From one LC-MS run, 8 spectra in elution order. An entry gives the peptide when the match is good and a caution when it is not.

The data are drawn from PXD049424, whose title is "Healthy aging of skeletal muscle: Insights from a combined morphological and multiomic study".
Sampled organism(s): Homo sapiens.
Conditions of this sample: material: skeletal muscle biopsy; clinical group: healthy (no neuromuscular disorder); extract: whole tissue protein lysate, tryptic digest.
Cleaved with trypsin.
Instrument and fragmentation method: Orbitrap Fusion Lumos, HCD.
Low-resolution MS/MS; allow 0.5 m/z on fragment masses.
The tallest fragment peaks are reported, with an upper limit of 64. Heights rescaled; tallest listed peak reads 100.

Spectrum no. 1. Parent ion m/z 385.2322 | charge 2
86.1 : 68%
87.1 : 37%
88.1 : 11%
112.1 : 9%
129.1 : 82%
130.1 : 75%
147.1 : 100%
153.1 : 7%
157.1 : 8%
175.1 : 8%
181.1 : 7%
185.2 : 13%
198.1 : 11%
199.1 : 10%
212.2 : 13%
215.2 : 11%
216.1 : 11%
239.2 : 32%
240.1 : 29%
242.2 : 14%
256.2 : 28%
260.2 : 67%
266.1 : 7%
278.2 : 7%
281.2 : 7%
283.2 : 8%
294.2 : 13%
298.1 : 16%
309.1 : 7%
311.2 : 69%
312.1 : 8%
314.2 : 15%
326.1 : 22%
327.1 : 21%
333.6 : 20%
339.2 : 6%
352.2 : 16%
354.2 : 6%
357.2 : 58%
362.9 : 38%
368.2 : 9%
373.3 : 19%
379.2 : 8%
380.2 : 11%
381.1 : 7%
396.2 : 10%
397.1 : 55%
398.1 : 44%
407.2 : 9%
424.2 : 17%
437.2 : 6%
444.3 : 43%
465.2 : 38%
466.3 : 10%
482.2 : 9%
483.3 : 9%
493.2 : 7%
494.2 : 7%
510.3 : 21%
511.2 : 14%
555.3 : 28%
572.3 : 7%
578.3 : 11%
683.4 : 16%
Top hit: NT(-h2o)QAILK
Est. probability: 90%
Theoretical neutral mass: 768.4494 Da
Explained intensity: 41%
Bond coverage: 5 of 6
Protein match: Myosin-1 (MYH1, P12882)
Organism: Homo sapiens
Ions assigned:
immonium L/I	86.1
y(1)-18	129.1
y(1)	147.1
b(2)-17	181.1
b(2)	198.1
y(2)-18	242.2
y(2)	260.2
a(3)	298.1
b(3)-17	309.1
b(3)	326.1
y(3)	373.3
b(4)-18	379.2
b(4)-17	380.2
b(4)	397.1
y(4)	444.3
a(5)	482.2
b(5)-17	493.2
b(5)	510.3
y(5)	572.3

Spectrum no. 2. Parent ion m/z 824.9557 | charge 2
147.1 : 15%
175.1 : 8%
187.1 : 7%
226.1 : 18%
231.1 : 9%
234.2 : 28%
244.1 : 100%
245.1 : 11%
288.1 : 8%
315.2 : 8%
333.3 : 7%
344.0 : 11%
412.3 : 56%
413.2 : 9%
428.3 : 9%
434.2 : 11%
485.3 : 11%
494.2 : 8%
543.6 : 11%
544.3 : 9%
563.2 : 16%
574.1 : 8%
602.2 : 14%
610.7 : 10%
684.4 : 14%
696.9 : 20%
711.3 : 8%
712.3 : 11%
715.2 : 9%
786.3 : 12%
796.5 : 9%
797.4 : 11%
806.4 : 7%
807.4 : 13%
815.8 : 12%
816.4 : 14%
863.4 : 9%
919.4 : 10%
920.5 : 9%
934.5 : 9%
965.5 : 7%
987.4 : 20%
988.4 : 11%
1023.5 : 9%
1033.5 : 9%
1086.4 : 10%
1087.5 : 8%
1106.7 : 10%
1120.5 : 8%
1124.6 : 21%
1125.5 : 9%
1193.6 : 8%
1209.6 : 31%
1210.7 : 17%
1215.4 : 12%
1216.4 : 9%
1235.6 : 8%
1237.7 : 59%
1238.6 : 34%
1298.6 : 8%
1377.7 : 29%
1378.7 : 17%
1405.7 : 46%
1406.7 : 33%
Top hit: (fo)-LDVTARPNQTLPAPK
Est. probability: 80%
Alternative assignments: anything else, probability 20%
Ions assigned:
y(1)	147.1
y(2)-18	226.1
y(2)	244.1
y(3)	315.2
y(4)	412.3
y(4)+i	413.2
b(6)	684.4
y(13)^2	696.9
precursor-18^2	815.8
y(9)	965.5
b(9)	1023.5
b(10)-18	1106.7
b(10)	1124.6
b(10)+i	1125.5
a(11)	1209.6
b(11)	1237.7
b(11)+i	1238.6
a(13)	1377.7
b(13)	1405.7
b(13)+i	1406.7

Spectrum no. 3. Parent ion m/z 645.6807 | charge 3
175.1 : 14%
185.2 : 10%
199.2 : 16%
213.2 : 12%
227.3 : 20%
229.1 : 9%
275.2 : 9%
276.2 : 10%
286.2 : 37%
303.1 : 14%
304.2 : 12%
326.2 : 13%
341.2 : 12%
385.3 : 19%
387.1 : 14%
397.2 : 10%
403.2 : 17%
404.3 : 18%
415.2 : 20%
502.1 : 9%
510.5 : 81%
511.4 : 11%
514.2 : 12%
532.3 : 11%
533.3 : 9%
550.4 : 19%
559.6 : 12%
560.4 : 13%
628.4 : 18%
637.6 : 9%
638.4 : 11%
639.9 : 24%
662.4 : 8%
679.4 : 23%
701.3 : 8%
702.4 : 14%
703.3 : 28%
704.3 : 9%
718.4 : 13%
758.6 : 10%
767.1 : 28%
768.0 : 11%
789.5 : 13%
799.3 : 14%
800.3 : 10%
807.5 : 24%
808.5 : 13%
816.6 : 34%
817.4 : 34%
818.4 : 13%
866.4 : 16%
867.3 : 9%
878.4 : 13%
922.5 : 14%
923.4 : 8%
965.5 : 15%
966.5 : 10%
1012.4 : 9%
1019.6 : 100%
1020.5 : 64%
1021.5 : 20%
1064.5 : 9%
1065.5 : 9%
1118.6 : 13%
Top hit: (fo)-FKVEEGVVPDKEYVLR
Est. probability: 85%
Alternative assignments: anything else, probability 15%
Theoretical neutral mass: 1934.0149 Da
Explained intensity: 59%
Bond coverage: 12 of 15
Protein match: Titin (TTN, Q8WZ42)
Organism: Homo sapiens
Ions assigned:
y(1)	175.1
a(2)	276.2
b(2)-18	286.2
y(3)	387.1
b(3)	403.2
y(6)^2	404.3
y(8)^2	510.5
b(4)	532.3
y(4)	550.4
precursor-18^3	639.9
y(5)-17	662.4
y(5)	679.4
b(6)-17	701.3
y(12)^2	702.4
b(6)	718.4
y(13)^2	767.1
y(6)-18 or a(7)	789.5
y(6)	807.5
y(6)+i	808.5
y(14)^2	816.6
b(7)	817.4
b(7)+i	818.4
y(7)	922.5
y(7)+i	923.4
y(8)	1019.6
y(8)+i	1020.5
y(9)	1118.6

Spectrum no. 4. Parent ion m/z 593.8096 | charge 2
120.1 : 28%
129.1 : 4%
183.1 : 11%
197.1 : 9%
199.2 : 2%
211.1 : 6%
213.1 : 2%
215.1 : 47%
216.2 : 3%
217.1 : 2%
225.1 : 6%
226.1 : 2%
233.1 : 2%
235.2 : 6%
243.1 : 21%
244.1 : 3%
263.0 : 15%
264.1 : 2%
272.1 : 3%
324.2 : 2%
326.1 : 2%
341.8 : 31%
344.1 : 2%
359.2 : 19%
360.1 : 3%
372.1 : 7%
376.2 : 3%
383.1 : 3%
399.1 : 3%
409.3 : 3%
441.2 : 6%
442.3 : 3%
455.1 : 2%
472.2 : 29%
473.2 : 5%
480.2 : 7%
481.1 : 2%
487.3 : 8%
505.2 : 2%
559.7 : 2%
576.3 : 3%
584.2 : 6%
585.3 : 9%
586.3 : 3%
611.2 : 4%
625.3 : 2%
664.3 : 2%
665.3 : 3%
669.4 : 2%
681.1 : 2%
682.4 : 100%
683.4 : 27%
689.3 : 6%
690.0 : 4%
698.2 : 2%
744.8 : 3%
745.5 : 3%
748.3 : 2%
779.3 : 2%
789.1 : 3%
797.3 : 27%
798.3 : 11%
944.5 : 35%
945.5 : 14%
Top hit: ELFDPIISD(-h2o)R
Est. probability: 80%
Alternative assignments: ELFDPIIS(-h2o)DR, probability 5%; anything else, probability 15%
Protein match: Creatine kinase M-type (CKM, P06732)
Organism: Homo sapiens
Ions assigned (top candidate):
immonium F	120.1
a(2)	215.1
b(2)-18	225.1
b(2)	243.1
y(2)	272.1
y(6)^2	341.8
y(3)	359.2
y(3)+i	360.1
b(3)-18	372.1
y(4)-17	455.1
y(4)	472.2
y(4)+i	473.2
b(4)-18	487.3
b(4)	505.2
b(5)-18	584.2
y(5)	585.3
y(5)+i	586.3
y(6)-17	665.3
y(6)	682.4
y(6)+i	683.4
y(7)	797.3
y(7)+i	798.3
y(8)	944.5
y(8)+i	945.5

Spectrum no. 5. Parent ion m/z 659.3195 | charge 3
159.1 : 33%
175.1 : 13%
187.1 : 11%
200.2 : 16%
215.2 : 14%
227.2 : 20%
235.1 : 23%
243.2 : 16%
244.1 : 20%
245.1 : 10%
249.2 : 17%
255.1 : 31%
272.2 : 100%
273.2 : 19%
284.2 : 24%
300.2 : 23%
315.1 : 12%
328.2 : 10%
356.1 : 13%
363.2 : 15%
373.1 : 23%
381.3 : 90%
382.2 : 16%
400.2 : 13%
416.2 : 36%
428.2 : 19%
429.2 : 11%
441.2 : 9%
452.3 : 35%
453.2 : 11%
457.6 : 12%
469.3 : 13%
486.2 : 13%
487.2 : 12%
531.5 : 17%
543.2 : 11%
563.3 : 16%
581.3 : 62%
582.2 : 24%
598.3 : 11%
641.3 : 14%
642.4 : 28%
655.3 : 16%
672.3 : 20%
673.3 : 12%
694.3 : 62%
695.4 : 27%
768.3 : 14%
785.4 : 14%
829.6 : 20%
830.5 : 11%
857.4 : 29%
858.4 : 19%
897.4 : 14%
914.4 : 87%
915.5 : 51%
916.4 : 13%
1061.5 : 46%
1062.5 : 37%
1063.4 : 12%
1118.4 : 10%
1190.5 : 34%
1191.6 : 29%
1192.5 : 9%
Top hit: WIQDEIEFGYIEAPHK via the M+1 peak
Est. probability: 50%
Alternative assignments: anything else, probability 50%
Ions assigned:
immonium W	159.1
a(2)	272.2
y(2)	284.2
b(2)	300.2
y(3)-18	363.2
y(3)	381.3
y(3)+i	382.2
a(3)	400.2
b(3)	428.2
y(4)	452.3
y(4)+i	453.2
y(9)^2 or b(8)^2	531.5
b(4)	543.2
y(5)-18	563.3
y(5)	581.3
y(5)+i	582.2
b(10)^2	641.3
b(5)	672.3
y(6)	694.3
y(6)+i	695.4
b(6)-17	768.3
b(6)	785.4
y(7)	857.4
y(7)+i	858.4
b(7)-17	897.4
y(8) or b(7)	914.4
y(9) or b(8)	1061.5
b(9)	1118.4
y(10)	1190.5
y(10)+i	1191.6

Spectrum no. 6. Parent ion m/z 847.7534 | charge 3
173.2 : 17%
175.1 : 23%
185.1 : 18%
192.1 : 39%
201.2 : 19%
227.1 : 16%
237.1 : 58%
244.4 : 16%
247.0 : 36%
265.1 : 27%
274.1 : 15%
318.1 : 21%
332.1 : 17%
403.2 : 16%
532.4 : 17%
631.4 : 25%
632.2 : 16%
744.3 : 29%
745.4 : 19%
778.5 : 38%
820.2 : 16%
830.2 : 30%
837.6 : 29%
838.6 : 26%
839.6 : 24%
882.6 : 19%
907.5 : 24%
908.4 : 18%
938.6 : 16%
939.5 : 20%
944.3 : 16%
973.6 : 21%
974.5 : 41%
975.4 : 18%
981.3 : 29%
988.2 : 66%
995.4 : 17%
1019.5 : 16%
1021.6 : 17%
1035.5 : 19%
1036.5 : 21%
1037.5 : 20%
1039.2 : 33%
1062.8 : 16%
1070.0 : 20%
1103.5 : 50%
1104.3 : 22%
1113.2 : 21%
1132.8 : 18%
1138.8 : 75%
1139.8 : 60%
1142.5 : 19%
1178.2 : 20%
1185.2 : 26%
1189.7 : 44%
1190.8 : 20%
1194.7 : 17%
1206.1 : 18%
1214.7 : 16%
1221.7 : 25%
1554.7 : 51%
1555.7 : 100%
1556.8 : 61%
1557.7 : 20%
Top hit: YTAEEALAHPFFQQ(deam)YLVEEVR
Est. probability: 55%
Alternative assignments: YTAEEALAHPFFQ(deam)QYLVEEVR, probability 20%; YTAEEALAHPFFQQYLVEEVR via the M+1 peak, probability 5%; anything else, probability 20%
Ions assigned (top candidate):
y(1)	175.1
a(2)	237.1
b(2)-18	247.0
b(2)	265.1
y(2)	274.1
b(3)-18	318.1
y(3)	403.2
y(4)	532.4
y(5)	631.4
y(6) or b(13)-18^2	744.3
y(12)^2	778.5
y(14)^2	882.6
y(7)	907.5
y(16)^2	974.5
y(8)-17	1019.5
y(8)	1036.5
y(17)^2	1039.2
b(18)^2	1070.0
y(18)^2	1103.5
y(19)^2	1138.8
y(20)^2	1189.7
y(12)	1555.7
y(12)+i	1556.8

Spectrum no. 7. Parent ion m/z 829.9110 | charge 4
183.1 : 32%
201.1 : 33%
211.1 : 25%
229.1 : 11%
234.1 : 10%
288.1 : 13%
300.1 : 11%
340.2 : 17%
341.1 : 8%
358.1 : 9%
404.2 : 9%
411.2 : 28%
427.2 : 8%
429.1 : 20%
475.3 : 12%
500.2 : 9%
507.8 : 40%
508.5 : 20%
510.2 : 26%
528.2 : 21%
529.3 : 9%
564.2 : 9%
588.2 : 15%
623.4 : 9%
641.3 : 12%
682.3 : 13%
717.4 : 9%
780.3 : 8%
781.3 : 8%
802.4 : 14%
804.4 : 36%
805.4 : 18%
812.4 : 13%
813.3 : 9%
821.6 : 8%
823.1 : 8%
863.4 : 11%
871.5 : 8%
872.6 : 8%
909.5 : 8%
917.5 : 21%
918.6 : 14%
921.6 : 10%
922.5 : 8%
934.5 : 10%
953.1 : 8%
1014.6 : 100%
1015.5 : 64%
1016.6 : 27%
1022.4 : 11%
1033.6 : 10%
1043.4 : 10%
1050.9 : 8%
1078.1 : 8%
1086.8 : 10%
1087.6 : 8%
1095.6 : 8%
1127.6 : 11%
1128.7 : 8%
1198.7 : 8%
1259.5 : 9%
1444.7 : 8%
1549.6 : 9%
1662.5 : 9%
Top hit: EVEAVIPDHC(gsh)IFASNTSALPISEIAAVSK
Est. probability: 75%
Alternative assignments: anything else, probability 25%
Ions assigned:
a(2)	201.1
b(2)-18	211.1
b(2)	229.1
y(2)	234.1
b(3)-18	340.2
b(3)	358.1
y(4)	404.2
b(4)-18	411.2
b(8)^2	427.2
b(4)	429.1
y(5)	475.3
a(5)	500.2
y(10)^2	507.8
b(5)-18	510.2
b(5)	528.2
b(5)+i	529.3
y(11)^2	564.2
y(6)	588.2
b(6)-18	623.4
b(6)	641.3
y(7)	717.4
y(8)	804.4
y(8)+i	805.4
y(9)	917.5
y(9)+i	918.6
y(10)	1014.6
y(10)+i	1015.5
b(17)-18^2	1050.9
b(18)^2	1095.6
y(11)	1127.6
y(11)+i	1128.7
y(12)	1198.7
y(25)^2	1444.7

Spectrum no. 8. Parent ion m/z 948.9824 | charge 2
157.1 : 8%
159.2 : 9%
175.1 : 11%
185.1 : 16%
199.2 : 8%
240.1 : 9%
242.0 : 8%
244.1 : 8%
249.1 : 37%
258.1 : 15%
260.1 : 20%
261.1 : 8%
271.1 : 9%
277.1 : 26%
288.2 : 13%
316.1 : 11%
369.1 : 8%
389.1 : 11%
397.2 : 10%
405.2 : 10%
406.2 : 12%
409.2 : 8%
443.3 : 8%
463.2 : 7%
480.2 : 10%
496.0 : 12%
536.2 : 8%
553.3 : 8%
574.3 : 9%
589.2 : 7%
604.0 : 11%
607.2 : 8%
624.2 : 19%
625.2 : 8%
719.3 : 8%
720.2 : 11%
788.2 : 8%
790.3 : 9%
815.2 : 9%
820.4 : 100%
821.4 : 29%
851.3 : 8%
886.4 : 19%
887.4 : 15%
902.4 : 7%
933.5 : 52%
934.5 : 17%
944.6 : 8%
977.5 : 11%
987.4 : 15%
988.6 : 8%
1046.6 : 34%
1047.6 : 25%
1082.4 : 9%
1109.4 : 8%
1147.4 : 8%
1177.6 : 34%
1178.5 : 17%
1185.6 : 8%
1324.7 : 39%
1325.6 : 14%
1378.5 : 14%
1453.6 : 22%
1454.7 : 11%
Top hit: LAMQEFMILPVGASS(fo)FK
Est. probability: 80%
Alternative assignments: LAMQEFMILPVGAS(fo)SFK, probability 5%
Protein match: Beta-enolase (ENO3, P13929)
Organism: Homo sapiens
Ions assigned (top candidate):
a(2)	157.1
b(2)	185.1
y(2)-17	277.1
a(3)	288.2
b(3)	316.1
y(3)	409.2
y(11)^2	589.2
y(6)-17	607.2
y(6)	624.2
y(6)+i	625.2
b(6)	720.2
y(8)	820.4
y(8)+i	821.4
b(7)	851.3
y(9)	933.5
y(9)+i	934.5
y(10)	1046.6
y(10)+i	1047.6
y(11)	1177.6
y(11)+i	1178.5
y(12)	1324.7
y(12)+i	1325.6
y(13)	1453.6
y(13)+i	1454.7